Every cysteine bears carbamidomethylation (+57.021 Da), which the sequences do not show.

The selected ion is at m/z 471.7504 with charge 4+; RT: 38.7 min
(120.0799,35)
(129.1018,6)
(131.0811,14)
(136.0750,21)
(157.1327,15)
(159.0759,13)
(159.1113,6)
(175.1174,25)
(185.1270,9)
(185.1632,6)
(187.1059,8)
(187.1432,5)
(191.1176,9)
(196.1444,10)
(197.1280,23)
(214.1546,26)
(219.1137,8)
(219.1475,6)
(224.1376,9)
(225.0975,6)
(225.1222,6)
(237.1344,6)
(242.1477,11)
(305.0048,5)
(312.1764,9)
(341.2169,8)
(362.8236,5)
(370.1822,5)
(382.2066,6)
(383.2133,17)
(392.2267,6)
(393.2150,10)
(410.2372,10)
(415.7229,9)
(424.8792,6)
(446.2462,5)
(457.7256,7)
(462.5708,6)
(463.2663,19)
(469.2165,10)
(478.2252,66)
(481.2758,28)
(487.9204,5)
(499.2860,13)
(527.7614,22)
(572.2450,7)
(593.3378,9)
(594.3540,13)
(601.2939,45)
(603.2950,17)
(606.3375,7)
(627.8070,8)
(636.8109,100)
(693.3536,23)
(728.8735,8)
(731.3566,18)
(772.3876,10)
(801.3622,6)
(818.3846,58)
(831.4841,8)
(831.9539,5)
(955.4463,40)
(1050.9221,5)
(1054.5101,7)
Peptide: QLVSAIAFVHSQGYAHR
Confidence in the match: very high, 99%
Could also be: -
Mods: none
Elemental formula: C85H130N26O23
Theoretical neutral mass: 1882.9802 Da
Precursor mass error: -4.1 ppm
Cleavages seen: 14 of 16
From protein: Maternal embryonic leucine zipper kinase (pig-1, U4PR86)
Location: 115-131
Neutral mass: 1882.972 Da
Order not fixed by the main ion series: Q1-L2, G13-Y14
Interpreted peaks:
y1	175.1174
y2	312.1764
y3	383.2133
y5	603.2950
y6	731.3566
y7	818.3846
y8	955.4463
y8++	478.2252
y9	1054.5101
y9++	527.7614
y10++	601.2939
y11++	636.8109
y11+++	424.8792
y12++	693.3536
y12+++	462.5708
y13++	728.8735
y14++	772.3876
b2	242.1477
b3	341.2169
b5	499.2860
y7-NH3	801.3622
y8-H2O++	469.2165
y11-H2O++	627.8070
b2-H2O	224.1376
b2-NH3	225.1222
b4-H2O	410.2372
b5-H2O	481.2758
b6-H2O	594.3540
a2	214.1546
internal-SA-CO	131.0811
internal-AI-CO	157.1327
internal-SA	159.0759
internal-VS-CO	159.1113
internal-AI	185.1270
internal-VS	187.1059
internal-AF-CO	191.1176
internal-AF	219.1137
internal-HS	225.0975
internal-VH	237.1344
imm F	120.0799
imm Y	136.0750

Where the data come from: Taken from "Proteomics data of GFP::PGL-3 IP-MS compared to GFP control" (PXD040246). Taxon: Caenorhabditis elegans. Recorded for this sample: material: embryos; treatment: heat stress (26 °C); extract: GFP-Trap immunoprecipitation. Digested with trypsin. The instrument was Orbitrap Exploris 480, and the fragmentation method was HCD.